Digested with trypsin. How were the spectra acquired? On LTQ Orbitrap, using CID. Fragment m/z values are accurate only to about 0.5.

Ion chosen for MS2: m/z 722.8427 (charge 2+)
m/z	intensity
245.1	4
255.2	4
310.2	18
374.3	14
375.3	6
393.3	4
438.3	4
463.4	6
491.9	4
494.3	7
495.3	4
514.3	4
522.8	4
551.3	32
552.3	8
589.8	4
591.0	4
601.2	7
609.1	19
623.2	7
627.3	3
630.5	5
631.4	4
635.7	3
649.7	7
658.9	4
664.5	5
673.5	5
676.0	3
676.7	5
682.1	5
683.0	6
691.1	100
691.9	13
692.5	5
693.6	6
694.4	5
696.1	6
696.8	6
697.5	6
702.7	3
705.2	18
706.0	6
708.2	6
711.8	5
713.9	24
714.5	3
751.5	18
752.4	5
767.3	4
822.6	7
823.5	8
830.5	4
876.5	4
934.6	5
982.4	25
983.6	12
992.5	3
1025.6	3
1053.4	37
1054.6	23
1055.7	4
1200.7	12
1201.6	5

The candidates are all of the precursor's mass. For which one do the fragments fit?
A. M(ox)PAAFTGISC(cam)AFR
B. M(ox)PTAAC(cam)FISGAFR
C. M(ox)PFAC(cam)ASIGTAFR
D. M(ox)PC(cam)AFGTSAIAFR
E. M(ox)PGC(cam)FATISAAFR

Option C: M(ox)PFAC(cam)ASIGTAFR. Count the b and y ions that match: 7 for A, 6 for B, 16 for C, 8 for D and 10 for E.

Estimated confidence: 99%
Labelled peaks:
| m/z | ion |
|---|---|
| 245.1 | b2 |
| 374.3 | b3-H2O |
| 393.3 | y3 |
| 463.4 | b4 |
| 494.3 | y4 |
| 551.3 | y5 |
| 552.3 | y5 isotope |
| 623.2 | b5 |
| 664.5 | y6 |
| 694.4 | b6 |
| 713.9 | p-H2O²⁺ |
| 751.5 | y7 |
| 752.4 | y7 isotope |
| 822.6 | y8 |
| 876.5 | b8-H2O |
| 982.4 | y9 |
| 1053.4 | y10 |
| 1054.6 | y10 isotope |
| 1200.7 | y11 |
| 1201.6 | y11 isotope |